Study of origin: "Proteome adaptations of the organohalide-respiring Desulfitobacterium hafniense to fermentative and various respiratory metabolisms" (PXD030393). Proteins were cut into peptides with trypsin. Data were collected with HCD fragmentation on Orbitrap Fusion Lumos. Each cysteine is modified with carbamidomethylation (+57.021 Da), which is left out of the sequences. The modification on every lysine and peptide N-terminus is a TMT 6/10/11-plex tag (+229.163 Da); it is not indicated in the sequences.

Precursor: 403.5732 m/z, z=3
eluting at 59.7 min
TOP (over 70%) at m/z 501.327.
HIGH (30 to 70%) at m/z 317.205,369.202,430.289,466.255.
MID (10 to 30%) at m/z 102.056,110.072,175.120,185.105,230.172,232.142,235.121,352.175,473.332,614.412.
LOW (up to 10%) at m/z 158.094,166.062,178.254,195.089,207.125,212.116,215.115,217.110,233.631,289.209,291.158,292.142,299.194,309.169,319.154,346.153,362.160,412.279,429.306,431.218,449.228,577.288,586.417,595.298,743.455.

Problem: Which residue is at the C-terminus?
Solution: R, arginine.

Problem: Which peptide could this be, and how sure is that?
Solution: SIALEPHGR [0.99]

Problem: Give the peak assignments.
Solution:
  102.06 imm. E
  110.07 imm. H
  158.09 y1-NH3
  175.12 y1
  185.11 y3^2+
  195.09 int HG
  207.13 int PH-CO
  215.12 y2-NH3
  230.17 tag ion
  232.14 y2
  233.63 y4^2+
  235.12 int PH
  289.21 a1
  292.14 int PHG
  317.21 b1
  352.18 y3-NH3
  369.20 y3
  412.28 b2-H2O
  430.29 b2
  449.23 y4-NH3
  466.26 y4
  473.33 a3
  501.33 b3
  577.29 y5-H2O
  586.42 a4
  595.30 y5
  614.41 b4
  743.46 b5

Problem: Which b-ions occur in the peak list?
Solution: b1, b2, b3, b4 and b5.

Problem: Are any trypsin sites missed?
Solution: Missed cleavages: none.

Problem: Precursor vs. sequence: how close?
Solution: By calculation the m/z is 403.5698, which means an error of +8.4 ppm.

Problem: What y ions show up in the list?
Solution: y1, y2, y3, y4 and y5.